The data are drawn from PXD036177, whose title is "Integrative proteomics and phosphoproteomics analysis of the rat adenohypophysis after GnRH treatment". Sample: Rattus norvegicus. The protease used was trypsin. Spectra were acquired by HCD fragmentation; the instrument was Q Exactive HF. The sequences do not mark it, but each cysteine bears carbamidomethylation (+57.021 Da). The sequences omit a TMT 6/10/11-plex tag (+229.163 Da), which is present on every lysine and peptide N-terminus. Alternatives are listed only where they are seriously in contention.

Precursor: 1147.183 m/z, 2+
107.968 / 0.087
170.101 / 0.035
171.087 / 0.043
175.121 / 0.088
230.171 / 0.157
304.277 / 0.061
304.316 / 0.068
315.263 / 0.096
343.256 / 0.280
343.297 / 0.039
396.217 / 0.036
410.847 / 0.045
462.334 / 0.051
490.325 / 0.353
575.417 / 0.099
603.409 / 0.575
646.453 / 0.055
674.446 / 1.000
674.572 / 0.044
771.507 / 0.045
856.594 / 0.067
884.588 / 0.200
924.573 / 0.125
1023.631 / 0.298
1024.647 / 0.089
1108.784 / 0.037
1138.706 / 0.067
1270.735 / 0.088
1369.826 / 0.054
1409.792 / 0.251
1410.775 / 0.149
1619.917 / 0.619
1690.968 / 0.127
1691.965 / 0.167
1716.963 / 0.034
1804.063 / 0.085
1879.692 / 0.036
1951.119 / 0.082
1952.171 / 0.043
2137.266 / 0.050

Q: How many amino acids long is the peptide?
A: A total of 19 residues.

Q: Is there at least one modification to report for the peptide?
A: None.

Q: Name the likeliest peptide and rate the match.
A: LFLAPLPSSDVPLGQQLLR
ID confidence: secure

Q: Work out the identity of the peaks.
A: 175.121 [y1] | 924.573 [y8] | 1023.631 [y9] | 1409.792 [y13] | 1619.917 [y15] | 1690.968 [y16] | 1804.063 [y17] | 1951.119 [y18] | 343.256 [b1] | 490.325 [b2] | 603.409 [b3] | 674.446 [b4] | 771.507 [b5] | 884.588 [b6] | 1270.735 [b10] | 1369.826 [b11] | 315.263 [a1] | 462.334 [a2] | 575.417 [a3] | 646.453 [a4] | 856.594 [a6] | 230.171 [whole tag] | 1691.965 [y16 iso1]

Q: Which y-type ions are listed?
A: y1, y8, y9, y13, y15, y16, y17 and y18.

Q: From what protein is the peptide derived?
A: Arf-GAP with GTPase, ANK repeat and PH domain-containing protein 3 (Agap3, A0A0G2K2D4), residues 771 to 789 (not unique: other genes encoding it, 1).

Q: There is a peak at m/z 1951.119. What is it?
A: m/z 1951.119 represents y18, namely the last 18 residues (FLAPLPSSDVPLGQQLLR), charge 1+.